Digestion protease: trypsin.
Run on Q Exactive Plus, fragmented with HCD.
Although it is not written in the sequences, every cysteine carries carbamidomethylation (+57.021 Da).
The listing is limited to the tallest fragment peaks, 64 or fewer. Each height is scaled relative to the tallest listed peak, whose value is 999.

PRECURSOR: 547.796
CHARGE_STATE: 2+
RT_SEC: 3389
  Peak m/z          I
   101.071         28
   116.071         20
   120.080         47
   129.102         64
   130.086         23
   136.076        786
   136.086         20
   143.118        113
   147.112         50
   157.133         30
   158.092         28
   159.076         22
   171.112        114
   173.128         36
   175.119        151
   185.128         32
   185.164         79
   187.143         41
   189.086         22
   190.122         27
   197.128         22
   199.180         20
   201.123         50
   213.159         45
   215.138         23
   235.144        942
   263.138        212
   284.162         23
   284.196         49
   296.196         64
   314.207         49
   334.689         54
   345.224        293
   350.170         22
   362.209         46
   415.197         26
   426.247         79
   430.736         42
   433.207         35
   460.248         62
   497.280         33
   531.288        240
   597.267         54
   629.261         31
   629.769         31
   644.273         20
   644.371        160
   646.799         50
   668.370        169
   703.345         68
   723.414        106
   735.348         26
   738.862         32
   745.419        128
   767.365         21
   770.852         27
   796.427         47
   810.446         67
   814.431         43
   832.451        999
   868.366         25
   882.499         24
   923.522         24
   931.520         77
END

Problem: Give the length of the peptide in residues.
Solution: It contains 10 residues.

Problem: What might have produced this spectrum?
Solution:
  YVSTIADGLR, confident

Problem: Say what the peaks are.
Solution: 136.076 = imm(Y), 143.118 = int(GL-CO), 157.133 = int(IA-CO), 158.092 = y_1-NH3, 171.112 = int(GL), 175.119 = y_1, 185.128 = int(IA), 187.143 = int(TI-CO), 189.086 = int(ST), 197.128 = int(TI-H2O), 215.138 = int(TI), 235.144 = a_2, 263.138 = b_2, 345.224 = y_3, 350.170 = b_3, 433.207 = b_4-H2O, 460.248 = y_4, 531.288 = y_5, 644.371 = y_6, 745.419 = y_7, 832.451 = y_8, 931.520 = y_9

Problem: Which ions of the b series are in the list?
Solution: b2 and b3.